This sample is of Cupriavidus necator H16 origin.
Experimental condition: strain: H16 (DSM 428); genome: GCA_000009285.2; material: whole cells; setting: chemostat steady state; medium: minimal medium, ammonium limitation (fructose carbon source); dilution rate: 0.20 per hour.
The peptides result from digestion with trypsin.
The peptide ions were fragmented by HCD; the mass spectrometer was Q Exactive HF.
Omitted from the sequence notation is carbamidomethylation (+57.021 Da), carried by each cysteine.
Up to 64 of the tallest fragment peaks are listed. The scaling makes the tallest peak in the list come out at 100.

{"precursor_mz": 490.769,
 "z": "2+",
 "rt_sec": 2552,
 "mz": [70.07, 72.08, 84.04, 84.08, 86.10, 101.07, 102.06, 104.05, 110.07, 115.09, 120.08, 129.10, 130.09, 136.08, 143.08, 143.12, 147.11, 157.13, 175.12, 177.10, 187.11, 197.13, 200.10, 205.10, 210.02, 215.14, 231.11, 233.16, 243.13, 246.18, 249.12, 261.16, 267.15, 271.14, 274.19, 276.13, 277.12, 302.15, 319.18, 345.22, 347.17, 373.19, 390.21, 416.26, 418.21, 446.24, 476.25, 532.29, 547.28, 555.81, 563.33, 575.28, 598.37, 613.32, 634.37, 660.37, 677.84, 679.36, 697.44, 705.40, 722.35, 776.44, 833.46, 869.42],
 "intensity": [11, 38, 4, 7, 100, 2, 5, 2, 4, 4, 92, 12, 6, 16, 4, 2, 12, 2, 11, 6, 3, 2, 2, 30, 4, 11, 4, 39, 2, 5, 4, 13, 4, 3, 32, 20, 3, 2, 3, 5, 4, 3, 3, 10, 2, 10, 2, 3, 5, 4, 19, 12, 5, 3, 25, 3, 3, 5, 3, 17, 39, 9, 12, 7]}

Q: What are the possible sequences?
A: FGAAAFAGLR
Probability: 99%
Not ruled out: none close

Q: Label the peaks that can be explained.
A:
86.10,imm(L/I)
120.08,imm(F)
205.10,b2
634.37,y6
276.13,b3
563.33,y5
705.40,y7
833.46,y9
175.12,y1
416.26,y4
776.44,y8
177.10,a2
345.22,y3
347.17,b4
143.08,AA internal
115.09,AA-CO internal
319.18,a4
271.14,GAAA internal
390.21,a5
200.10,GAA internal
418.21,b5

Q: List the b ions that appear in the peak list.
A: b2, b3, b4 and b5.

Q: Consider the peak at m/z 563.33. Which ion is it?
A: It is y5 at m/z 563.33: the last 5 residues (FAGLR), charge 1+.

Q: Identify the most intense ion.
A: The ion imm(L/I) accounts for m/z 86.10: the immonium ion of leucine or isoleucine.

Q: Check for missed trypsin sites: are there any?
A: None present.